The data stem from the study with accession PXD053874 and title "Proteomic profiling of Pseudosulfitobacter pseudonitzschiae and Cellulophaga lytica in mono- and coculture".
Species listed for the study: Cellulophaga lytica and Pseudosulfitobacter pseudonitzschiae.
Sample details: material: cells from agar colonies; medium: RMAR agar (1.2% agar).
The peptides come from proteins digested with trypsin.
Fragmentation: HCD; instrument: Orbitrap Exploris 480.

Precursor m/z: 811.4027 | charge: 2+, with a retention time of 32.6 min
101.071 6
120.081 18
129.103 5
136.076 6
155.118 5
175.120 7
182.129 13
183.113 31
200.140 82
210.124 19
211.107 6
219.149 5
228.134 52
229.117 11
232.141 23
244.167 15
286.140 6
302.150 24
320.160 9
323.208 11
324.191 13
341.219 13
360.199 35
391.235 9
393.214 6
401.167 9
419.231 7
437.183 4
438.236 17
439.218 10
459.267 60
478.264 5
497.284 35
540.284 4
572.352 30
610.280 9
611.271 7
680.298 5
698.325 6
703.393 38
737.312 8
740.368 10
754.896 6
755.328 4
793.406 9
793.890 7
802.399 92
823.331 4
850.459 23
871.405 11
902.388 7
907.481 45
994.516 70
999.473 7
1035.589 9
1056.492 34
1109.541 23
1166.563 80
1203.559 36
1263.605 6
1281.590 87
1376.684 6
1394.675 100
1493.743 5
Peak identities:
175.120 → y1
232.141 → y2
360.199 → y3
459.267 → y4
572.352 → y5
703.393 → y6
850.459 → y7
907.481 → y8
994.516 → y9
1109.541 → y10
1166.563 → y11
1281.590 → y12
1394.675 → y13
1493.743 → y14
228.134 → b2
341.219 → b3
210.124 → b2-H2O
211.107 → b2-NH3
323.208 → b3-H2O
324.191 → b3-NH3
438.236 → b4-H2O
439.218 → b4-NH3
610.280 → b6-H2O
611.271 → b6-NH3
755.328 → b8-NH3
902.388 → b9-NH3
101.071 → a1
200.140 → a2
802.399 → p-H2O(2+)
229.117 → int LD
286.140 → int LDG
401.167 → int LDGD
120.081 → imm F
Candidate sequences:
1. QVLDGDSGFMIVQGR (confidence 0.99)
Chemical formula: C69H112N20O23S; Mass error: -1.3 ppm; Intensity explained: 75%; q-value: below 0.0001; Measured neutral mass: 1620.791 Da
Probable second peptide in the scan: ATFVFGQMNEPPGAR [z=2] - b3 320.160, b4 419.231, y5 497.284, y7 740.368, y8 871.405, y9 999.473, y10 1056.492, y11 1203.559